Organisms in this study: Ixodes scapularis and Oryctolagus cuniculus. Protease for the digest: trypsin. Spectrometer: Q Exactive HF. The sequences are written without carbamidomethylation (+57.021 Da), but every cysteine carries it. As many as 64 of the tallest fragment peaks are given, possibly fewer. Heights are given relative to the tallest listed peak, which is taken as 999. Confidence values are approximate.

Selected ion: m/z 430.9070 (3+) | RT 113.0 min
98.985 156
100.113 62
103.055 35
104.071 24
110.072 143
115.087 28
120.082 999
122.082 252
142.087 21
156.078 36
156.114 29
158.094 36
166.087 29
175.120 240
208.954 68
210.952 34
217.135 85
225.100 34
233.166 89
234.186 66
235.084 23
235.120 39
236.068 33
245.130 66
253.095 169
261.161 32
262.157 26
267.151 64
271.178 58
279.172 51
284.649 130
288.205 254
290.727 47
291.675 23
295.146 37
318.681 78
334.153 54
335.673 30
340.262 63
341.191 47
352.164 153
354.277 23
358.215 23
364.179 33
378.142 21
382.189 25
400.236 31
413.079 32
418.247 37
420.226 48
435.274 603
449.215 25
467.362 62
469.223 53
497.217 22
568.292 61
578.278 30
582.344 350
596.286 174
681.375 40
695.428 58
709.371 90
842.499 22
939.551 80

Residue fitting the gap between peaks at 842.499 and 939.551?
With a residue mass of 97.053, proline (P) matches the gap of 97.052.

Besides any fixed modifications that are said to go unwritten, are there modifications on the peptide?
None.

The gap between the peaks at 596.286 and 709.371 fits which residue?
Delta = 113.085; match: leucine or isoleucine (L/I) (residue mass 113.084).

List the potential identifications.
VDHPFLFFIR
Assignment confidence: confident

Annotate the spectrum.
mz,ion
110.07,imm H
120.08,imm F
158.09,y1-NH3
175.12,y1
217.14,int(PF-CO)
225.10,int(DH-CO)
233.17,int(FL-CO)
235.12,int(HP)
245.13,int(PF)
253.10,int(DH)
261.16,int(FL)
267.15,int(FF-CO)
271.18,y2-NH3
288.21,y2
291.68,y4²⁺
295.15,int(FF)
334.15,b3-H2O
352.16,b3
358.22,int(PFL)
382.19,int(HPF)
418.25,y3-NH3
435.27,y3
449.22,b4
497.22,int(DHPF)
568.29,a5
578.28,b5-H2O
582.34,y4
596.29,b5
681.38,a6
695.43,y5
709.37,b6
842.50,y6
939.55,y7